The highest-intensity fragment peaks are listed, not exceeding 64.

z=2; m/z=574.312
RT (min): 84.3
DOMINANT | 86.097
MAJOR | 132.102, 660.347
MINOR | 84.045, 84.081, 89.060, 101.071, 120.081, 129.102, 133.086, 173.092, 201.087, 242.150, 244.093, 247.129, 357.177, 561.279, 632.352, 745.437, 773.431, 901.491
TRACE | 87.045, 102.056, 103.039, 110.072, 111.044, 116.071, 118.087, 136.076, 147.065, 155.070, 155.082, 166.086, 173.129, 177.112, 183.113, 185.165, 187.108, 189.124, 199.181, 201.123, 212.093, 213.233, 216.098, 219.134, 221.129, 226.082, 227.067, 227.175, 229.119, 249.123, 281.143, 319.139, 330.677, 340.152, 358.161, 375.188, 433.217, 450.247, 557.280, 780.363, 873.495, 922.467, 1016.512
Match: REFQVIQDL
Assignment confidence: 99%
Modified residues: none | Elemental formula: C51H82N14O16 | Monoisotopic mass: 1146.6033 Da | Matched intensity: 65% | Backbone bonds with an ion: 6 of 8 | Protein match: GPI ethanolamine phosphate transferase 1 (PIGN, O95427) | Location: 524-532 | Neutral mass: 1146.609 Da | Order taken from the database: R1-F3
Explained peaks: y1 132.102, y2 247.129, y3 375.188, b3 433.217, b4 561.279, b4^2 281.143, b5 660.347, b5^2 330.677, b6 773.431, b7 901.491, b8 1016.512, y2-H2O 229.119, y3-H2O 357.177, y3-NH3 358.161, a5 632.352, a6 745.437, a7 873.495, internal QD-CO 216.098, internal IQ 242.150, internal QD 244.093, Imm-E-H2O 84.045, Imm-L/I 86.097, Imm-Q 101.071, Imm-E 102.056, Imm-F 120.081

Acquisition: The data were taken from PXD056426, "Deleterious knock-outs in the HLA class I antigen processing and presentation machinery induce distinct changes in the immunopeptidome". Species: Homo sapiens. There was no protease digestion in this experiment. For these measurements the instrument was Q Exactive HF and fragmentation was done by HCD.